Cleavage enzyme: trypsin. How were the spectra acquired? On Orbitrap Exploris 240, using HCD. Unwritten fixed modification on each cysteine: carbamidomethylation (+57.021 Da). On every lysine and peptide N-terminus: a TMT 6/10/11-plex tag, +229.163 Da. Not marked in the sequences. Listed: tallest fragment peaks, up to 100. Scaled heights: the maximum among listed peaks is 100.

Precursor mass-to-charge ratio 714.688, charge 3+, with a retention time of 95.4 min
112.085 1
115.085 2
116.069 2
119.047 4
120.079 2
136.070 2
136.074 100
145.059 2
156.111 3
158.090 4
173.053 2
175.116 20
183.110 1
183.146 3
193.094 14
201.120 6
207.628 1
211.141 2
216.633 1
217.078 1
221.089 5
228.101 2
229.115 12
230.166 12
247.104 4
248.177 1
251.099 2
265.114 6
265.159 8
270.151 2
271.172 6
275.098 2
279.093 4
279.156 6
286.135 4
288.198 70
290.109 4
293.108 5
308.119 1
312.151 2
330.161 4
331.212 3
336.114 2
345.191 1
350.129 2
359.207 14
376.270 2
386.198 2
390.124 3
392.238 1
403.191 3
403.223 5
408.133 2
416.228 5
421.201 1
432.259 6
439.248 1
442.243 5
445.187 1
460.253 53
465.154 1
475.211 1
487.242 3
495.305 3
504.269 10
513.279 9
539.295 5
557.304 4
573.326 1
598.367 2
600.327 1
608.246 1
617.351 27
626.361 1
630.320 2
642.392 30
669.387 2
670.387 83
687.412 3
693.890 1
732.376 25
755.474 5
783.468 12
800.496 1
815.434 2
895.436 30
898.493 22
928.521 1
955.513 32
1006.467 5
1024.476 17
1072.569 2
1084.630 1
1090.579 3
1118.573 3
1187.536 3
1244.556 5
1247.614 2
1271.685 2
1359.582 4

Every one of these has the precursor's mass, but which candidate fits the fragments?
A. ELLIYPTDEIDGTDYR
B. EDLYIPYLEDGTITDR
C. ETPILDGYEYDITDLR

C. b and y ion matches: 2 for A, 3 for B and 20 for C.

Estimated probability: 99%
Peak assignments: immonium Y at 136.07, b4 at 670.39, y2 at 288.20, b2 at 460.25, b7 at 955.51, y7 at 895.44, a4 at 642.39, y5 at 617.35, y6 at 732.38, b6 at 898.49, y1 at 175.12, y8 at 1024.48, internal GY-CO at 193.09, b1 at 359.21, internal LD at 229.12, tag ion at 230.17, b5 at 783.47, y4 at 504.27, internal YE-CO at 265.11, y2-NH3 at 271.17, internal LD-CO at 201.12, a2 at 432.26, y3 at 403.22, b3-H2O at 539.30, internal YE at 293.11, a5 at 755.47, y10 at 1244.56, y8-H2O at 1006.47, b2-H2O at 442.24, internal GY at 221.09, internal LDG at 286.14, y11 at 1359.58, internal YD at 279.09, b3 at 557.30, y1-NH3 at 158.09, internal DIT at 330.16, internal EYD-H2O at 390.12, a1 at 331.21, y9 at 1187.54, a8 at 1090.58, y4-NH3 at 487.24, internal PI-CO at 183.15, b8 at 1118.57, y3-NH3 at 386.20, internal YE-H2O at 275.10, internal DG at 173.05, internal DGY at 336.11, internal EYD at 408.13, internal DIT-H2O at 312.15, b9 at 1247.61, internal GYE at 350.13, internal DG-CO at 145.06, internal YD-CO at 251.10, internal PI at 211.14, internal TD at 217.08, internal PILD at 439.25, immonium R-NH3 at 112.09, internal DITD at 445.19, y5-NH3 at 600.33, internal DGYE at 465.15